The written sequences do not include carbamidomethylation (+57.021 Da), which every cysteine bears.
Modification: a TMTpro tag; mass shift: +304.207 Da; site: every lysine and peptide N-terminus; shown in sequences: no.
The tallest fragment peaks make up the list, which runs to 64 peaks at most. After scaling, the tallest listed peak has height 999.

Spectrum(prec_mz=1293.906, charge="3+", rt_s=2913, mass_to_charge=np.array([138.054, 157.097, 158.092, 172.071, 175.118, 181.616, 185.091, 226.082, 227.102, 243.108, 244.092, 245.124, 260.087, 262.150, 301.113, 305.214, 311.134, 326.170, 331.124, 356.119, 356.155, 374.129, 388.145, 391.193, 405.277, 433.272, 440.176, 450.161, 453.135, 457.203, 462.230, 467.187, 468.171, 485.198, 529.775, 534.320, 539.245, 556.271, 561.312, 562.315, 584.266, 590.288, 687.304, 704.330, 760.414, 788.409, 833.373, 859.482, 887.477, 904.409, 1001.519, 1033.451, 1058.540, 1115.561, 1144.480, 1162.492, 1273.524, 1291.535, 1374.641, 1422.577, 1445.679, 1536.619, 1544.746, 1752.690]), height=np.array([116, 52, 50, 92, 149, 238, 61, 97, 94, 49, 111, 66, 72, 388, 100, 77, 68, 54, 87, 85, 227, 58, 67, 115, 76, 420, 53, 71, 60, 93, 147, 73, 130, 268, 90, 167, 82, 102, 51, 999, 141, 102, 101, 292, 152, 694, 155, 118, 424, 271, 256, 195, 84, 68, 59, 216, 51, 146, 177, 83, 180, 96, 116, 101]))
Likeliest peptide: QEPEVNGGSGDAVPSGNEVSENMEEEAENQAESR
Conf.: very strong
Modified residues: only the fixed ones
Matched intensity: 86%
Backbone bonds with an ion: 24 of 33
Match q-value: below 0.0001
Protein's organism: Homo sapiens
Observed mass: 3878.696 Da
Order not shown by the fragments: P3-E4, S9-D11, P14-V19, S20-E21
Ions assigned: {"157.097": "internal PS-28", "158.092": "y1-17", "172.071": "internal NG", "175.118": "y1", "185.091": "internal PS", "226.082": "internal NE-18", "227.102": "internal EP", "243.108": "internal NQ", "244.092": "internal NE", "245.124": "y2-17", "260.087": "internal SGD", "262.150": "y2", "301.113": "internal GNE", "305.214": "cleaved tag", "326.170": "internal PEV", "331.124": "internal SEN", "356.155": "internal PSGN", "388.145": "internal SGNE", "391.193": "y3", "405.277": "a1", "433.272": "b1", "462.230": "y4", "485.198": "internal PSGNE", "534.320": "a2", "562.315": "b2", "584.266": "internal PSGNEV", "590.288": "y5", "687.304": "y6-17", "704.330": "y6", "760.414": "a4", "788.409": "b4", "833.373": "y7", "859.482": "a5", "887.477": "b5", "904.409": "y8", "1001.519": "b6", "1033.451": "y9", "1058.540": "b7", "1115.561": "b8", "1144.480": "y10-18", "1162.492": "y10", "1273.524": "y11-18", "1291.535": "y11", "1374.641": "b11", "1422.577": "y12", "1445.679": "b12", "1536.619": "y13", "1544.746": "b13", "1752.690": "y15"}

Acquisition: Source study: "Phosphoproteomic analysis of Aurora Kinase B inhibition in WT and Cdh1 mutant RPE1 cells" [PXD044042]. This sample is of Homo sapiens origin. Recorded for this sample: strain: RPE1; material: cells; tmt mix: wild type and Cdh1 mutant, barasertib and untreated. Digestion: trypsin. MS instrument: Orbitrap Eclipse | fragmentation: HCD.